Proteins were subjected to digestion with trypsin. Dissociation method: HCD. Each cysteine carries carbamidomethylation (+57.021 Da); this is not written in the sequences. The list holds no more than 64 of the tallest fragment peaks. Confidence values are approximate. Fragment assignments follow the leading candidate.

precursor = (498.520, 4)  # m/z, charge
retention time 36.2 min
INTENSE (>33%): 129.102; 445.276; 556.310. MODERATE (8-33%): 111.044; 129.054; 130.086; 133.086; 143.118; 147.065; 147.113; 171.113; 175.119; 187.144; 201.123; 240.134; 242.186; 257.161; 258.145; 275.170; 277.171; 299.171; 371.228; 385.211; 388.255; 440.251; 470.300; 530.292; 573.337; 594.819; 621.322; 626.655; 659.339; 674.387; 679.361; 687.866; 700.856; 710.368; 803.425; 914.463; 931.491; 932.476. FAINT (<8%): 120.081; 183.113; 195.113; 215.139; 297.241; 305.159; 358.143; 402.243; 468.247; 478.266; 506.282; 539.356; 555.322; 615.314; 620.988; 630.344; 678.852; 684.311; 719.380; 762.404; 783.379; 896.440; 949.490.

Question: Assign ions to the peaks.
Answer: y1 147.11, y2 275.17, y3 388.26, y4 445.28, y5 573.34, y6 674.39, y7 803.43, y8 931.49, y9++ 530.29, y11++ 630.34, y12++ 687.87, y16+++ 626.66, b2 242.19, b3 371.23, b4 470.30, b8 932.48, b10++ 594.82, b11++ 659.34, y1-H2O 129.10, y1-NH3 130.09, y2-H2O 257.16, y2-NH3 258.15, y5-NH3 556.31, y12-H2O++ 678.85, y12-NH3++ 679.36, b8-H2O 914.46, b12-H2O++ 700.86, int(GL-CO) 143.12, int(GL) 171.11, int(SL-H2O) 183.11, int(SL) 201.12, int(QGL) 299.17

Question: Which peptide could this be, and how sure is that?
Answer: LKEVM(+15.99)DSLKQETQGLQK - confident, 99%

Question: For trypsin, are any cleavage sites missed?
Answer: 2, on the C-terminal side of K2 and K9.

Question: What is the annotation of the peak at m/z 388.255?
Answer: The ion y3 gives the peak at m/z 388.255; it corresponds to the last 3 residues (LQK), charge 1+.

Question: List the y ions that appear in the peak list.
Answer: y1, y2, y3, y4, y5, y6, y7, y8, y9, y11, y12 and y16.

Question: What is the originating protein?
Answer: Structural maintenance of chromosomes protein 4 (SMC4, Q9NTJ3), residues 460 to 476.